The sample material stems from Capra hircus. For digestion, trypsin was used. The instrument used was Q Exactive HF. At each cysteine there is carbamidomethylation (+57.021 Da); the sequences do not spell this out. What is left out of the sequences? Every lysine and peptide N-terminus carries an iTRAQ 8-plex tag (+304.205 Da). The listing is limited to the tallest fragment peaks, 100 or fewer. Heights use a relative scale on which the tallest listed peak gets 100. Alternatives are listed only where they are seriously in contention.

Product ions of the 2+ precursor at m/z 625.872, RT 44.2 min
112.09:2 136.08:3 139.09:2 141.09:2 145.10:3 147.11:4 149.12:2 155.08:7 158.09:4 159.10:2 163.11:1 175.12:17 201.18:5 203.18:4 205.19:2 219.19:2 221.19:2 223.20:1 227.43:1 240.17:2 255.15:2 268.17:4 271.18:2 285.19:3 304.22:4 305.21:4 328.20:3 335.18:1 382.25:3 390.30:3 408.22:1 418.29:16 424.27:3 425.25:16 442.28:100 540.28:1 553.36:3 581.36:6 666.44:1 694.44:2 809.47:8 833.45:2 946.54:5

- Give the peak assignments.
  112.09 is imm(R-NH3), 136.08 is imm(Y), 155.08 is int PG, 158.09 is y1-NH3, 175.12 is y1, 268.17 is int PGL, 271.18 is y2-NH3, 305.21 is intact tag, 328.20 is y3-NH3, 390.30 is a1, 408.22 is y7-H2O²⁺, 418.29 is b1, 424.27 is y4-H2O, 425.25 is y4-NH3, 442.28 is y4, 540.28 is y5-NH3, 553.36 is a2, 581.36 is b2, 666.44 is a3, 694.44 is b3, 809.47 is b4, 833.45 is y7

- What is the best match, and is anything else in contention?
  LYLDPGLR
Match confidence: almost certain, 99%

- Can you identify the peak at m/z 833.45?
  At m/z 833.45 the ion is y7, which denotes the last 7 residues (YLDPGLR), charge 1+.

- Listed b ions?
  b1, b2, b3 and b4.

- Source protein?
  Procollagen-lysine,2-oxoglutarate 5-dioxygenase 3 (PLOD3, A0A8C2RKA0), residues 211 to 218.